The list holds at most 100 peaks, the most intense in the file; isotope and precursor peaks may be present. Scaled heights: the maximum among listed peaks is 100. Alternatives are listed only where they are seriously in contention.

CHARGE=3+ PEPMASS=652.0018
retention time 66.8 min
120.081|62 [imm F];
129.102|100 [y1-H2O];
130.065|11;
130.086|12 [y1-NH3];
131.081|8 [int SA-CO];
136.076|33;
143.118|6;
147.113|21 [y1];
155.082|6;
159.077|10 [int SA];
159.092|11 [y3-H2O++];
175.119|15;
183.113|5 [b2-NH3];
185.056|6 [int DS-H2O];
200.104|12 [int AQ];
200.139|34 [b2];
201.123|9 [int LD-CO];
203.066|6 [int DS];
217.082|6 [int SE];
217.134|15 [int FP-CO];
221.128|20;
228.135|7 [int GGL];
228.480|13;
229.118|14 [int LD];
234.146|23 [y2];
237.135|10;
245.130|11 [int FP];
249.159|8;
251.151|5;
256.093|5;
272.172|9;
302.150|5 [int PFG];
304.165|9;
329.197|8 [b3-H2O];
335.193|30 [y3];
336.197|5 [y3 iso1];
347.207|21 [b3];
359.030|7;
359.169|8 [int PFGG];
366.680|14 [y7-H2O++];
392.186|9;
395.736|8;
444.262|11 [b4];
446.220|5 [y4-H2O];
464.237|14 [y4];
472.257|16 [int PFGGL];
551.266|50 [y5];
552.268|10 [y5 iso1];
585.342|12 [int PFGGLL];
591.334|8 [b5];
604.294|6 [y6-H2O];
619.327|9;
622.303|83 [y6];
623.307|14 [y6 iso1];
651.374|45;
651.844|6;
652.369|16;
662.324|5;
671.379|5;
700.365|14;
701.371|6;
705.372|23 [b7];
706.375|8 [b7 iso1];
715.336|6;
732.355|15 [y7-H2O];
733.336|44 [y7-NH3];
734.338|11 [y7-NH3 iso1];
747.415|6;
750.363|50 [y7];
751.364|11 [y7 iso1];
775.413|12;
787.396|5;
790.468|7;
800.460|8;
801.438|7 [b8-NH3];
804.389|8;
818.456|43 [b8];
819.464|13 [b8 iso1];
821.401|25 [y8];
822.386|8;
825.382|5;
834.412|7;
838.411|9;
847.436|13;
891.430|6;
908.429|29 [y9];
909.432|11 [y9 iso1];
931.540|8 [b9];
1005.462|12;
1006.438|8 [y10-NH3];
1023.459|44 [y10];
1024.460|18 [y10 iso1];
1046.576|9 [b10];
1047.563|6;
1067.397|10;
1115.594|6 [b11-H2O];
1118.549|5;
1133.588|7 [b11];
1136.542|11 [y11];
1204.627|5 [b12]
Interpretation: AKFPFGGLLDSAQASETSK (confident, 99%)
PTMs: none | Theoretical neutral mass: 1952.9844 Da | Intensity explained: 73%

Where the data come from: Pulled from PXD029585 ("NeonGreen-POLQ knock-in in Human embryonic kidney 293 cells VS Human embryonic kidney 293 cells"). The sample comes from Homo sapiens. Sample details: strain: HEK-293T; material: nuclear extract; extract: mNeonGreen-Trap immunoprecipitation. Digestion: trypsin. The fragmentation method was HCD, and the measurements were made on Orbitrap Exploris 480.